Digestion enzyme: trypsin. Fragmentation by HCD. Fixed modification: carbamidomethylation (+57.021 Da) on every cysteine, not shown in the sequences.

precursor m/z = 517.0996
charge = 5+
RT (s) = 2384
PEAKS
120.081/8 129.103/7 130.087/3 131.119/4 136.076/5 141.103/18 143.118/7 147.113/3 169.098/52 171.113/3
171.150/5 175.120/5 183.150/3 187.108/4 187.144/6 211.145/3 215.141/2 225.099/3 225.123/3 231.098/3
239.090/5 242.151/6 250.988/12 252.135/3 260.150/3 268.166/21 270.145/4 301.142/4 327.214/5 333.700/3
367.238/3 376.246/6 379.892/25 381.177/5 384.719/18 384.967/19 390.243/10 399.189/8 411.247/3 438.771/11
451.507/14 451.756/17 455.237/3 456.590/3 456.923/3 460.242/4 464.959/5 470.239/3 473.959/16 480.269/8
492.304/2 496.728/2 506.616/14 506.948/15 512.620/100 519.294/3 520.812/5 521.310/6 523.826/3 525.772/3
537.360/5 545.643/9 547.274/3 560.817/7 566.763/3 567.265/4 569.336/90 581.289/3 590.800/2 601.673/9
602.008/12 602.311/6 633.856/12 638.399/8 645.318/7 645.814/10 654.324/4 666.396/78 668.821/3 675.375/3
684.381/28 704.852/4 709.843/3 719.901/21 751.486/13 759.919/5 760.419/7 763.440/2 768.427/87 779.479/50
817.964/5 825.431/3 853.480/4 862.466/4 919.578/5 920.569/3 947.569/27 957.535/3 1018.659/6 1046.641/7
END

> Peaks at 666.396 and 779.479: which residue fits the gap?
The two peaks differ by 113.083; this matches leucine or isoleucine (L/I), residue mass 113.084.

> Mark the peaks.
512.620 y14+++
569.336 y10++
768.427 y14++
666.396 b6+
169.098 int PA
779.479 b7+
684.381 y12++
947.569 b9+
379.892 y10+++
719.901 y13++
268.166 int PAV
141.103 int PA-CO
751.486 a7+
602.008 y17+++ M+1
633.856 y11++
438.771 b8++
390.243 b7++
545.643 y15+++
601.673 y17+++
399.189 int PATE
480.269 y13+++
638.399 a6+
1046.641 b10+
760.419 y14-NH3++ M+1
560.817 y10-NH3++
143.118 a2+
521.310 y9++ M+1
327.214 b3+
520.812 y9++
759.919 y14-NH3++
817.964 y15++
919.578 a9+
175.120 y1+
270.145 int PAT
853.480 y16++
171.113 b2+
456.923 y12+++ M+1
183.150 int PL-CO
675.375 y12-H2O++
211.145 int PL
231.098 int TE
333.700 b6++
252.135 int PAT-H2O
456.590 y12+++
523.826 b10++

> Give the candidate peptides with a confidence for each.
GLRPLELPAVPATEPGNKKPRGQR
Confidence: 0.99

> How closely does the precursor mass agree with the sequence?
The deviation from the calculated m/z of 517.0995 is +0.1 ppm.

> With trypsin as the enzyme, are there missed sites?
2, C-terminal to K18 and R21.